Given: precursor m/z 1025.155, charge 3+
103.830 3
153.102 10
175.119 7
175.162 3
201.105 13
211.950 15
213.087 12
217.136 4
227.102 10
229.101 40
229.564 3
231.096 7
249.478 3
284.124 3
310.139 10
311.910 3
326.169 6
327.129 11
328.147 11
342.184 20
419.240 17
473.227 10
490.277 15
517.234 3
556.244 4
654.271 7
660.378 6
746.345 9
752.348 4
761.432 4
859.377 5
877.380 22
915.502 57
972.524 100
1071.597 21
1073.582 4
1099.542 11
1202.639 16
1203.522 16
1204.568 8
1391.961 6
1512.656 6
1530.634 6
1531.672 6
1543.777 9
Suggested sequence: TPQSGFQMPNDPETPMIMVGPGTGIAPFR, 90%
Mods: none | Explained intensity: 81% | Protein's organism: Bacillus subtilis | Order not fixed by the main ion series: T1-Q7, P9-D11, P12-T14, P15-I17, P21-G22, G24-I25, P27-F28
Peak annotations:
175.119	y1
201.105	int(MP-28)
213.087	int(DP)
227.102	int(PE)
229.101	int(MP)
231.096	int(ET)
310.139	b3-17
327.129	int(PND)
328.147	int(PET)
342.184	int(PMI)
419.240	y3
473.227	int(PMIM)
490.277	y4
556.244	int(PETPM)
654.271	int(PNDPET)
660.378	y6
746.345	b7
761.432	y7
859.377	b8-18
877.380	b8
915.502	y9
972.524	y10
1071.597	y11
1202.639	y12
1203.522	b11
1512.656	b14-18
1530.634	b14

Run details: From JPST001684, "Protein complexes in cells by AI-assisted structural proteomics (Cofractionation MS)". Biological source: Bacillus subtilis subsp. subtilis str. 168. Experimental condition: strain: 168. Digestion protease: trypsin. MS used: Q Exactive.